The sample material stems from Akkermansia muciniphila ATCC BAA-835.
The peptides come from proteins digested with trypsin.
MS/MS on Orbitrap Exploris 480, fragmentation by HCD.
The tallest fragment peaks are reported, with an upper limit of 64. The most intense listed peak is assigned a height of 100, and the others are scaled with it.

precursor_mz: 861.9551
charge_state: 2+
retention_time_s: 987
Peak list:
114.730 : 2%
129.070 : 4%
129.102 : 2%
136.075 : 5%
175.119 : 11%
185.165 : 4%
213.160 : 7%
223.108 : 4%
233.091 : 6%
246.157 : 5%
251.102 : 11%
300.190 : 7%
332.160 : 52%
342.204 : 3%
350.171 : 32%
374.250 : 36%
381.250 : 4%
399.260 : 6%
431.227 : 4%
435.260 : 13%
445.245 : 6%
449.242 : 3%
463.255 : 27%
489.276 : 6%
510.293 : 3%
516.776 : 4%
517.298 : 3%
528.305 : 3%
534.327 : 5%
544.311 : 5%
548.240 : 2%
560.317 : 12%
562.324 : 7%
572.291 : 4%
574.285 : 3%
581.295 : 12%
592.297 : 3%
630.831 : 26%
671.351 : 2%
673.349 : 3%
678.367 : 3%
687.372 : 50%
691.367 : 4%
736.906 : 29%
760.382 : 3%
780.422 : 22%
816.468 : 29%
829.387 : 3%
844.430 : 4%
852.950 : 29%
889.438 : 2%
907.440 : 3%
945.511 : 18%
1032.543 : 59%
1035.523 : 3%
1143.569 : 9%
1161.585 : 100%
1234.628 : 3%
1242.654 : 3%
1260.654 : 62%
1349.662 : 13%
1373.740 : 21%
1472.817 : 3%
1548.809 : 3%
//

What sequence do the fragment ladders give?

From precursor m/z 861.9551 and charge 2+, the neutral mass comes to 1721.896 Da.

Reading from the C-terminal end, the y series starts at water plus a proton (19.018):
y1 175.119: +156.101 = R
y2 246.157: +71.038 = A
y3 374.250: +128.093 = K
y4 489.276: +115.026 = D
y5 560.317: +71.041 = A
y7 816.468: +256.151 = maybe K + Q; order not shown
y8 945.511: +129.043 = E
y9 1032.543: +87.032 = S
y10 1161.585: +129.042 = E
y11 1260.654: +99.069 = V
y12 1373.740: +113.086 = L/I
y13 1472.817: +99.077 = V
From the final y ion to the whole peptide (MH+): 250.09 = maybe C + F, or S + Y; order not shown

b ions in order from the N-terminus, measured from a proton (1.007):
b2 251.102: +250.095 = maybe C + F, or S + Y; order not shown
b3 350.171: +99.069 = V
b4 463.255: +113.084 = L/I
b5 562.324: +99.069 = V
b6 691.367: +129.043 = E
b8 907.440: +216.073 = maybe D + T, or E + S; order not shown
b? 1234.628: +327.188 = residues not identified by this step
b? 1349.662: +115.034 = D
Going from the last b ion to the whole peptide (MH+ minus water): 355.23 = residues not identified by this step

Reading, N- to C-terminus: (250.095 Da)VLVESE(256.151 Da)ADKAR (unresolved stretches are given as masses). Mass does not tell L from I, so L stands for either.

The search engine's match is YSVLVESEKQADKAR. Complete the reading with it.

Gap 250.095 -> YS (250.095)
Gap 256.151 -> KQ (256.154)
Peptide mass: 1721.895 Da (calculated).

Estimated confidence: 99%
Fragment matches:
* 136.075 = immonium Y
* 175.119 = y(1)
* 185.165 = internal VL-CO
* 213.160 = internal VL
* 223.108 = a(2)
* 233.091 = b(2)-H2O
* 246.157 = y(2)
* 251.102 = b(2)
* 300.190 = internal SVL
* 332.160 = b(3)-H2O
* 342.204 = internal LVE
* 350.171 = b(3)
* 374.250 = y(3)
* 399.260 = internal SVLV
* 435.260 = a(4)
* 445.245 = b(4)-H2O
* 463.255 = b(4)
* 489.276 = y(4)
* 516.776 = y(9) 2+
* 534.327 = a(5)
* 544.311 = b(5)-H2O
* 560.317 = y(5)
* 562.324 = b(5)
* 572.291 = y(10)-H2O 2+
* 581.295 = y(10) 2+
* 630.831 = y(11) 2+
* 671.351 = y(6)-NH3
* 673.349 = b(6)-H2O
* 678.367 = y(12)-H2O 2+
* 687.372 = y(12) 2+
* 691.367 = b(6)
* 736.906 = y(13) 2+
* 760.382 = b(7)-H2O
* 780.422 = y(14) 2+
* 816.468 = y(7)
* 852.950 = precursor-H2O 2+
* 889.438 = b(8)-H2O
* 907.440 = b(8)
* 945.511 = y(8)
* 1032.543 = y(9)
* 1143.569 = y(10)-H2O
* 1161.585 = y(10)
* 1234.628 = b(11)
* 1242.654 = y(11)-H2O
* 1260.654 = y(11)
* 1349.662 = b(12)
* 1373.740 = y(12)
* 1472.817 = y(13)